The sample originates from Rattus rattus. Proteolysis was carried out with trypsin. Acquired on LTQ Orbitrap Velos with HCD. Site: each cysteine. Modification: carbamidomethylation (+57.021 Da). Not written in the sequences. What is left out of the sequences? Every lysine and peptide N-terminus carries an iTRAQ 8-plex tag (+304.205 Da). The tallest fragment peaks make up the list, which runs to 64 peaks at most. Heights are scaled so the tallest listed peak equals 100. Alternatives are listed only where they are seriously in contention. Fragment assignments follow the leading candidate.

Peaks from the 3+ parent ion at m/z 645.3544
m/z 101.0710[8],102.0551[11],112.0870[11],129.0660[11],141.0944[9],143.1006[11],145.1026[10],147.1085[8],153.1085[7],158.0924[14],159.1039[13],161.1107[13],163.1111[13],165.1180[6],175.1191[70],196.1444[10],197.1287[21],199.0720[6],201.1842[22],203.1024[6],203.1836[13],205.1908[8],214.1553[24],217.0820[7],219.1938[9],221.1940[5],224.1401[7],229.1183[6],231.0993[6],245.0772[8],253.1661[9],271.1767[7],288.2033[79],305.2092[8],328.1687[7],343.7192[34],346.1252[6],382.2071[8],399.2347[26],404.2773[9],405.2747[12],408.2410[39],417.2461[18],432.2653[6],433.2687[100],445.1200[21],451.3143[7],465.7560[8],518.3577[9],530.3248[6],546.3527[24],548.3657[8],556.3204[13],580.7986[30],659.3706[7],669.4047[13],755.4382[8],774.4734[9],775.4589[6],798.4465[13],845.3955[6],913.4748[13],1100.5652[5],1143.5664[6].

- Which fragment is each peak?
  - 101.0710: imm. Q
- 102.0551: imm. E
- 112.0870: imm. R-NH3
- 158.0924: y1-NH3
- 175.1191: y1
- 199.0720: DT-H2O internal
- 203.1024: TE-CO internal
- 217.0820: DT internal
- 229.1183: LD internal
- 231.0993: TE internal
- 245.0772: ED internal
- 271.1767: y2-NH3
- 288.2033: y2
- 305.2092: tag ion
- 343.7192: y5^2
- 346.1252: DTE internal
- 399.2347: y3-H2O
- 405.2747: a1
- 408.2410: y6^2
- 417.2461: y3
- 433.2687: b1
- 465.7560: y7^2
- 518.3577: a2
- 546.3527: b2
- 556.3204: y4-NH3
- 580.7986: y9^2
- 669.4047: y5-NH3
- 774.4734: b4
- 798.4465: y6-NH3
- 913.4748: y7-NH3
- 1143.5664: y9-NH3

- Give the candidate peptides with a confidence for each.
  1. QILDTEDELRELR 0.99

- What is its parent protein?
  Dual specificity calcium/calmodulin-dependent 3',5'-cyclic nucleotide phosphodiesterase 1B (Pde1b, Q01066, Rattus norvegicus), residues 76 to 88.

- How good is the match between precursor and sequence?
  Theory gives m/z 645.3547; the error is then -0.5 ppm.